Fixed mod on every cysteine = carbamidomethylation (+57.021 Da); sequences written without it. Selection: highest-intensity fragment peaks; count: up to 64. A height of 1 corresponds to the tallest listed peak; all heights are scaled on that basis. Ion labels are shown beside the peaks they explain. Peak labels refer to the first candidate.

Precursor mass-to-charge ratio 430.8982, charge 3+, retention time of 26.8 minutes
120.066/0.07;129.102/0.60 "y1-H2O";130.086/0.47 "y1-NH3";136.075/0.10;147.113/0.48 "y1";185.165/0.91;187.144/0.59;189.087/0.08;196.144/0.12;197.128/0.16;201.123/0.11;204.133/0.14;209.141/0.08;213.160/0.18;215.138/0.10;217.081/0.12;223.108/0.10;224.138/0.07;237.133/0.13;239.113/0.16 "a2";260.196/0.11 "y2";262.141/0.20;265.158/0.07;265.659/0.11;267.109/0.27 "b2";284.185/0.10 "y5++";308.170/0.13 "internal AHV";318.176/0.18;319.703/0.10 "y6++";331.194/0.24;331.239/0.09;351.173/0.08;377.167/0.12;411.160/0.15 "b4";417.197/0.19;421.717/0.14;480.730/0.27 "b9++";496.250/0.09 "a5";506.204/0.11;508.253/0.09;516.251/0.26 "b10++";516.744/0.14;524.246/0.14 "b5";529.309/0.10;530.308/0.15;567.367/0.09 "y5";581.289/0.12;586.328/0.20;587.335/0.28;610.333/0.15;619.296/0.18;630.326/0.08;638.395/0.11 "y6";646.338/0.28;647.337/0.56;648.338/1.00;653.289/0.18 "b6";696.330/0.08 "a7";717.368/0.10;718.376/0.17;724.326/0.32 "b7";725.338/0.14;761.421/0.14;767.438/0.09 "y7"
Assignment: HESGLEAHVALK (0.99)
Theoretical neutral mass: 1289.6728 Da
Error: -0.0 ppm
Bond coverage: 8 of 11
Source protein: Apolipoprotein B-100 (APOB, P04114)
Protein positions: 907-918
Species: Homo sapiens
Neutral mass: 1289.673 Da
Peptide ends: one end was not made by the enzyme

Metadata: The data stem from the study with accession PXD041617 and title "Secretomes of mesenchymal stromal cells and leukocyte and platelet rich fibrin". Sample species: Homo sapiens. The sample: material: L-PRF conditioned medium; extract: conditioned medium, 3 kDa ultrafiltration. The digestion used trypsin. Setup: LTQ Orbitrap Elite, HCD.